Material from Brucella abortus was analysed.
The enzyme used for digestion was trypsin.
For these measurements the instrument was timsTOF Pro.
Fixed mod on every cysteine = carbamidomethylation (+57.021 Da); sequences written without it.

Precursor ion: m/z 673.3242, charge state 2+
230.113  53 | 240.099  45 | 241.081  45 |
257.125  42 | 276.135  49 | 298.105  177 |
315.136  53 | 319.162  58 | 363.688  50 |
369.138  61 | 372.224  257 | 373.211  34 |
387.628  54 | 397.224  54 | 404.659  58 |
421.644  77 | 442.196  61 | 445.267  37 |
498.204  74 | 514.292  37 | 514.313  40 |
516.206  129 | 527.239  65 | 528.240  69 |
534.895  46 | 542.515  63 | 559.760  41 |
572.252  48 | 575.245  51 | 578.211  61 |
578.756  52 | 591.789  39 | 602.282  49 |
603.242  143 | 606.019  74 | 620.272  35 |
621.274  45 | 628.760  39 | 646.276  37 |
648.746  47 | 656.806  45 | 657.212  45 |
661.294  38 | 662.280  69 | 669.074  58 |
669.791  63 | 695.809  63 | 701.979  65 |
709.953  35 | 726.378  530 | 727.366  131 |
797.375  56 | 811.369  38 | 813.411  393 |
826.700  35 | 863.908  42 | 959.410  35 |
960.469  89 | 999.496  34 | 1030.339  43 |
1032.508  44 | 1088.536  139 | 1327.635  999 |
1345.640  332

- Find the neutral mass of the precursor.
  1344.634 Da = 2 × (m/z − 1.00728).

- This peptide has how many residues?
  Number of residues: 14.

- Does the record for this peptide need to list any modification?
  No, nothing to report.

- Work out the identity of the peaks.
  372.22 → y4
514.29 → y6
726.38 → y8
363.69 → y8(2+)
813.41 → y9
960.47 → y10
1088.54 → y12
315.14 → b3
620.27 → b6
240.10 → b2-H2O
241.08 → b2-NH3
298.11 → b3-NH3
369.14 → b4-NH3
516.21 → b5-NH3
603.24 → b6-NH3
230.11 → a2
1345.64 → parent
276.14 → GAF internal

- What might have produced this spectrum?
  QEGAFSPDAAPAGK (confidence 99%)

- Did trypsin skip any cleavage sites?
  No, none.

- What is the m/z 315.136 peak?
  The peak at m/z 315.136 belongs to b3, i.e. the first 3 residues (QEG), charge 1+.

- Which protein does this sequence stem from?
  Aminopeptidase N (pepN, Q57EC3), residues 677 to 690.